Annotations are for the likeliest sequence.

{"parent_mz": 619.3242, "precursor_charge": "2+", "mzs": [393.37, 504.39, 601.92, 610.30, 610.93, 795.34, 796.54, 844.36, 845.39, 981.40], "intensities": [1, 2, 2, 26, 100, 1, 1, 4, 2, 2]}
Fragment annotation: {"610.30": "prec-H2O++"}
Top hit: QKADESYLVGK
Reliability: 60%
Next best: anything else (40%)
Neutral mass: 1236.634 Da

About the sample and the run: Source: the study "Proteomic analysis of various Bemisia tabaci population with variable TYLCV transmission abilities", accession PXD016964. The material is from Bemisia tabaci. The sample: material: whole adult insects; medium: cotton seedlings. Proteins were subjected to digestion with trypsin. Measurements were performed with LTQ Orbitrap Velos as the instrument. Expect fragment mass errors of up to 0.5 m/z.